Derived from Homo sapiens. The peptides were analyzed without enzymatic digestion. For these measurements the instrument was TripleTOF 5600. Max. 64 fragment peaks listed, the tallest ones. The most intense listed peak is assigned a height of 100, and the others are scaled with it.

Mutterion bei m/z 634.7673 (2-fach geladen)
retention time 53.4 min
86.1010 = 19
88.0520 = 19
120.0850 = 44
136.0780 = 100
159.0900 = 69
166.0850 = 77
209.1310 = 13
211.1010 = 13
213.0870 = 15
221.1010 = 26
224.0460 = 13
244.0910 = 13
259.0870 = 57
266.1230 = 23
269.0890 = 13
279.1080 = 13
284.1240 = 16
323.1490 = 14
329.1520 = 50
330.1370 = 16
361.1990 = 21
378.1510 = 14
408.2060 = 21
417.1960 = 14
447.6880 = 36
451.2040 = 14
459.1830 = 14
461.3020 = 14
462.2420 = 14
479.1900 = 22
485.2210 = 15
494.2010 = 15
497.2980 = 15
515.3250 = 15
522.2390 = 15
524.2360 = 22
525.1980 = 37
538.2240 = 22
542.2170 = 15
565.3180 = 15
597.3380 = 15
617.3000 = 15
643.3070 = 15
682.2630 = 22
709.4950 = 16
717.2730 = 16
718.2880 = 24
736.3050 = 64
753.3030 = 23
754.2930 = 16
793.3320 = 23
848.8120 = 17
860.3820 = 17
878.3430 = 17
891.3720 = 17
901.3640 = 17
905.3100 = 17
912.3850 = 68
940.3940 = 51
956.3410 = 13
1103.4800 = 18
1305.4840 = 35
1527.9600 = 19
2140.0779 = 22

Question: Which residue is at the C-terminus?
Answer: It is phenylalanine (F).

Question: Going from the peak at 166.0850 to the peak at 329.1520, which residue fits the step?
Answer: A gap of 163.0670 fits tyrosine (Y), residue mass 163.0633.

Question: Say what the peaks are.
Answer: 166.09 [y1], 329.15 [y2], 259.09 [b2], 525.20 [b4], 754.29 [b6], 940.39 [b7], 1103.48 [b8], 736.31 [b6-H2O], 912.39 [a7], 451.20 [internal TWY], 136.08 [Y immonium], 159.09 [W immonium]

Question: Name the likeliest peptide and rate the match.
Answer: EEEHQTWYF
Match confidence: very strong
Competing matches: none in contention

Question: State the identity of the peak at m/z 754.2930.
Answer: Peak m/z 754.2930 -> b6: the first 6 residues (EEEHQT), charge 1+.

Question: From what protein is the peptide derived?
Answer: GPI ethanolamine phosphate transferase 2, catalytic subunit (PIGG, Q5H8A4), residues 572 to 580.

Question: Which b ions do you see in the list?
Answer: b2, b4, b6, b7 and b8.

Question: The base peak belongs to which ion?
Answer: The ion observed at m/z 136.0780 is Y immonium. It represents the immonium ion of tyrosine.